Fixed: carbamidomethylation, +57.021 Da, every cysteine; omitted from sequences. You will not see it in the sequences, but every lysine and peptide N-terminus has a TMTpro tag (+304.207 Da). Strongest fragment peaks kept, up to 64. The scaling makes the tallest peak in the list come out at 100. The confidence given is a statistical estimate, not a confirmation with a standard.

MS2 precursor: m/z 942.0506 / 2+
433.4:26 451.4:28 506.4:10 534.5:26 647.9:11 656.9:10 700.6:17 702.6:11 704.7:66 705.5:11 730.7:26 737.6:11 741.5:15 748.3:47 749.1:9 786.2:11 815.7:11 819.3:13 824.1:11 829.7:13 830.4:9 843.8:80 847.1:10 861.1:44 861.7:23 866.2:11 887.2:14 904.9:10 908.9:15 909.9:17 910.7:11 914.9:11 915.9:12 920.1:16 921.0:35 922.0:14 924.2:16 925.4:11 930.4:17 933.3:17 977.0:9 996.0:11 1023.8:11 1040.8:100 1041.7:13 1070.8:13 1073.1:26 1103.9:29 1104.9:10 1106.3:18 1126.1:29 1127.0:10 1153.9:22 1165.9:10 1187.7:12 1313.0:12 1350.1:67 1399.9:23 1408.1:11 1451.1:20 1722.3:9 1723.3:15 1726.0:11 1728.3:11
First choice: QTPVLPPTITDQIR (good, 90%)
Formula: C78[13C]7H144N20[15N]2O25 | Precursor mass error: +1.0 ppm | Matched intensity: 31% | Taxon: Homo sapiens | Measured neutral mass: 1882.087 Da | Order not fixed by the main ion series: P3-V4, P6-R14
What each peak is: y9 1040.8 | y10 +L 1153.9 | y12 +PV 1350.1 | b1 +Q 433.4 | b2 +T 534.5 | b4 +PV 730.7 | b5 +L 843.8 | a4 702.6 | a5 815.7 | precursor-H2O^2+ 933.3 | y9 isotope 1041.7

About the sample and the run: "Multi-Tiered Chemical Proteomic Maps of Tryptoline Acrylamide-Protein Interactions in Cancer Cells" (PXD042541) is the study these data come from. The origin of the sample is Homo sapiens. The sample: strain: Ramos; material: cells. The proteins were cleaved with trypsin. How were the ions fragmented? By CID. Fragments were measured at unit resolution, so match them within 0.5 m/z.